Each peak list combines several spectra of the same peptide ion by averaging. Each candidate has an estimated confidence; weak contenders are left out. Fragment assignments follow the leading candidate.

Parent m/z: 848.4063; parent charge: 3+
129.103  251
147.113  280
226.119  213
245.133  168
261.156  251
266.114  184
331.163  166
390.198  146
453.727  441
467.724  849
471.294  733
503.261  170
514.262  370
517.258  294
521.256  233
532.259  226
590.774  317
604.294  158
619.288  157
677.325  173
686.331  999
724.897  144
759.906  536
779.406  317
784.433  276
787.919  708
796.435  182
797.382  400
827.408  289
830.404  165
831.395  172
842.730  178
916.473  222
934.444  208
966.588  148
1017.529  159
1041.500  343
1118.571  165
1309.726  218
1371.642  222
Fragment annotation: 147.11 [y1 +K], 471.29 [y5], 916.47 [y10], 1017.53 [y11 +T], 1118.57 [y12 +T], 514.26 [b4], 590.77 [b10(2+)], 619.29 [b11(2+) +G], 129.10 [y1-H2O], 784.43 [y8-H2O], 842.73 [prec-NH3(3+)], 226.12 [internal PGA]
ID: IREDSPDHVMGSTTTGGETTPGAVK [90%]
Matched intensity: 28%; Order taken from the database: I1-D4, S5-M10, S12-T13, G16-T20, P21-V24

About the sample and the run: The sample was prepared from Escherichia coli. Note that fragmentation was by HCD.